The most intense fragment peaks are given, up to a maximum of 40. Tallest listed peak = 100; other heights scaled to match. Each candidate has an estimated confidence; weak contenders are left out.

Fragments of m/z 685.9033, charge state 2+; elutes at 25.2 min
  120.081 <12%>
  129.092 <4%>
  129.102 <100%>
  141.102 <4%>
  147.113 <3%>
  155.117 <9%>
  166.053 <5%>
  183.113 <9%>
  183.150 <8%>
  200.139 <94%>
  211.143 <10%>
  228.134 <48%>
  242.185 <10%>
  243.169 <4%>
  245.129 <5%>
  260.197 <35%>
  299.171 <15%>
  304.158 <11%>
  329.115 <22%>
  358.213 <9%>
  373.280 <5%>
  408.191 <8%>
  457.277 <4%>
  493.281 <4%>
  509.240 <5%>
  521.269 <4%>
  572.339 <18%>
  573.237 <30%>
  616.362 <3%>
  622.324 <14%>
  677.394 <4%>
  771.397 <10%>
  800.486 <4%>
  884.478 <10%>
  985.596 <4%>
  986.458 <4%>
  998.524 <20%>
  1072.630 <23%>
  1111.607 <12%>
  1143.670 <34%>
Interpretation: NIASK(cam)IANELKL
ID confidence: strong, 90%
Other possibilities: nothing close
Calculated mass: 1369.7929 Da | Precursor mass error: -0.6 ppm | Bonds covered: 7 of 11 | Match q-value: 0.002 | Order not shown by the fragments: N1-I2, I6-A7, N8-E9, K11-L12
Ions assigned:
  260.197 y2
  373.280 y3
  616.362 y5
  800.486 y7
  985.596 y8
  1072.630 y9
  1143.670 y10
  572.339 y10^2+
  228.134 b2
  299.171 b3
  998.524 b9
  1111.607 b10
  242.185 y2-H2O
  243.169 y2-NH3
  200.139 a2
  677.394 precursor-NH3^2+
  457.277 IASK(cam) internal

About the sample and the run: Species: Homo sapiens. MARK2-KR immunoprecipitated from transfected 293A cells, SDS-PAGE, band excised, reduced, alkylated, in-gel trypsin digested, C18 desalted; Easy nLC 1200, PepMap C18 25 cm, 60 min gradient, Q Exactive HF DDA top15 HCD; Proteome Discoverer search with phospho and acetyl variable modifications. Sample details: strain: 293A; material: immunopurified MARK2 gel band from transfected cells; genotype: MARK2-K82R (kinase inactive) overexpression. Enzyme used for proteolysis: trypsin. Instrument used: Q Exactive HF. Fragmentation used: HCD.